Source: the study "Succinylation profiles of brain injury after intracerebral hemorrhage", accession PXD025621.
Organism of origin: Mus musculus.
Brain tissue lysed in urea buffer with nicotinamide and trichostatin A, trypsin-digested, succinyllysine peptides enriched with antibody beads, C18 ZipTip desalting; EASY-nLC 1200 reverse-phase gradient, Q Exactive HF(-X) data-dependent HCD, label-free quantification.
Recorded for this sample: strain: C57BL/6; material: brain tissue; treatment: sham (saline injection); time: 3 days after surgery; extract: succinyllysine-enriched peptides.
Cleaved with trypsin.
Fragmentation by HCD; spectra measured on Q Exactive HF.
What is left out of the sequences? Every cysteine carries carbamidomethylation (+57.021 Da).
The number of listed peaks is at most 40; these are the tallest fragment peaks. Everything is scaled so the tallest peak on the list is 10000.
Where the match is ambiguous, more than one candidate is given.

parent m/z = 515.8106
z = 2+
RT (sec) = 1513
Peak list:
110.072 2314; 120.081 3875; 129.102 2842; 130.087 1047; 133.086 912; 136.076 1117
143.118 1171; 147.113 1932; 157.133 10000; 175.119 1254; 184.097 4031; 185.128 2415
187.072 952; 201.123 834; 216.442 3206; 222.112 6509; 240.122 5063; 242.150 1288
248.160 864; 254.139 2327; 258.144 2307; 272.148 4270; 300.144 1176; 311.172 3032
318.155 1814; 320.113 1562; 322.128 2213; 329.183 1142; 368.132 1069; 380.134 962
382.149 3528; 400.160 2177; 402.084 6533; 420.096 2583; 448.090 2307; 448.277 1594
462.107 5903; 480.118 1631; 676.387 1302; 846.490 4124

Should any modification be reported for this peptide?
Yes, the peptide has succinylation on K5.

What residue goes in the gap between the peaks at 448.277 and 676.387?
Spacing 228.110 -> lysine (K) with succinylation, residue mass 228.111.

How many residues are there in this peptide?
It has 9 residues.

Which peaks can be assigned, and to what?
147.113  y1
248.160  y2
448.277  y4
676.387  y5
846.490  y7
185.128  b2
242.150  b3
129.102  y1-H2O
130.087  y1-NH3
157.133  a2

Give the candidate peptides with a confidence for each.
ALGLK(succ)SLTK 0.90

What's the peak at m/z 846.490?
The peak at m/z 846.490 belongs to y7, i.e. the last 7 residues (GLKSLTK), charge 1+.